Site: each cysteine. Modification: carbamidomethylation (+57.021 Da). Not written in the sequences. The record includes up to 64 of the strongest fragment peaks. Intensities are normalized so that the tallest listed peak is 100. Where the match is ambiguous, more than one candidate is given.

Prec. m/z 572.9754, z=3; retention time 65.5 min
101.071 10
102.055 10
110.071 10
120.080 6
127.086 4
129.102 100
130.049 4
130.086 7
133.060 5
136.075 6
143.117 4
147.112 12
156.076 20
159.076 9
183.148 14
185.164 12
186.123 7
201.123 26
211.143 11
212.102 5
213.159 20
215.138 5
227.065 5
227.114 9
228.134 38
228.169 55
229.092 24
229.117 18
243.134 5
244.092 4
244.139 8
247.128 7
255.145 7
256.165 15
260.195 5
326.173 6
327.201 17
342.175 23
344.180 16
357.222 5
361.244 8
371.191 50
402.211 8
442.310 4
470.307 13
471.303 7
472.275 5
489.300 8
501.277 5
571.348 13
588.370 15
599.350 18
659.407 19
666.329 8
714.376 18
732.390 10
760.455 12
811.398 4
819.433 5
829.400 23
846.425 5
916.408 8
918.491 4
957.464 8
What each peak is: 101.071 = immonium Q, 102.055 = immonium E, 129.102 = y1-H2O, 130.086 = y1-NH3, 147.112 = y1, 227.114 = b2-NH3, 244.139 = b2, 260.195 = y2, 357.222 = b3, 361.244 = y3, 442.310 = a4, 470.307 = b4, 472.275 = y4-NH3, 489.300 = y4, 571.348 = y5-NH3, 588.370 = y5, 599.350 = b5, 659.407 = y6, 714.376 = b6, 760.455 = y7, 811.398 = b7-H2O, 829.400 = b7, 957.464 = b8
Proposed sequence: SRILEDDQTAVQTLK [99%]
PTMs: none
Formula: C72H125N21O27
Precursor mass error: -0.6 ppm
Backbone bonds with an ion: 13 of 14
Peptide ends: one end was not made by the enzyme
Residues the ladder does not order: S1-R2

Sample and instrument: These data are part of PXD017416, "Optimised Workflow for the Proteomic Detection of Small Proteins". This sample is of Bacillus subtilis subsp. subtilis str. 168 origin. Protease used: trypsin. The experiment used HCD for fragmentation.